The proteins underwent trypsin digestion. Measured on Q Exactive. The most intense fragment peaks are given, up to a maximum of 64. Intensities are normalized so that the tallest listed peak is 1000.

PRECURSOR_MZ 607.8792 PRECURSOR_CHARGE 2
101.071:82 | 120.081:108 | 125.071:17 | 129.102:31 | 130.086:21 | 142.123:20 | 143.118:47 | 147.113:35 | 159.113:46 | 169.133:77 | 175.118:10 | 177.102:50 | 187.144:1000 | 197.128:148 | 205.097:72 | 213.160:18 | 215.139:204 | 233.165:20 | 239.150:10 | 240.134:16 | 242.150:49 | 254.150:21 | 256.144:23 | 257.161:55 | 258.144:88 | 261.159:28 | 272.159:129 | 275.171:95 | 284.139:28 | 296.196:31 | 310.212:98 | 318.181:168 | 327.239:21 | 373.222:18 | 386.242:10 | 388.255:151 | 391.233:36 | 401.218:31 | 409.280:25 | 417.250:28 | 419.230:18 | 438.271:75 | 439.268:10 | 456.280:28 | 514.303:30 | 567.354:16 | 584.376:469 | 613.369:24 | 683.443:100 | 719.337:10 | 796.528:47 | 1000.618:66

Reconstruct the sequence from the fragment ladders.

The neutral mass calculated from the precursor m/z 607.8792 and charge 2+ is 1213.744 Da.

We read the y series from the C-terminus, starting from water plus a proton (19.018):
y1 147.113: +128.095 = K
y2 275.171: +128.058 = Q
y3 388.255: +113.084 = L/I
y5 584.376: +196.121 = possibly P + V
y6 683.443: +99.067 = V
y7 796.528: +113.085 = L/I
y9 1000.618: +204.090 = possibly F + G
Final y -> MH+: 214.13 = possibly L/I + T

In the b series, reading runs from the N-terminus and begins at a proton (1.007):
b2 215.139: +214.132 = possibly L/I + T
b3 272.159: +57.020 = G
b4 419.230: +147.071 = F

Partial sequence: <gap 214.132>GFLV<gap 196.121>LQK. L is written for L/I.

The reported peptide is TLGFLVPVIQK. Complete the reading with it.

- TL: calculated 214.132, observed 214.132
- PV: calculated 196.121, observed 196.121
Peptide mass: 1213.743 Da (calculated).

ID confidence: almost certain
Explained peaks: 101.07: imm(Q), 120.08: imm(F), 129.10: y1-18, 130.09: y1-17, 147.11: y1, 177.10: int. GF-28, 187.14: a2, 197.13: b2-18, 205.10: int. GF, 213.16: int. LV, 215.14: b2, 233.17: int. FL-28, 242.15: int. IQ, 254.15: b3-18, 257.16: y2-18, 258.14: y2-17, 261.16: int. FL, 272.16: b3, 275.17: y2, 296.20: int. VPV, 310.21: int. LVP, 318.18: int. LGF, 388.26: y3, 391.23: a4, 401.22: b4-18, 409.28: int. LVPV, 417.25: int. GFLV, 419.23: b4, 438.27: int. PVIQ, 514.30: b5-18, 567.35: y5-17, 584.38: y5, 613.37: b6-18, 683.44: y6, 796.53: y7, 1000.62: y9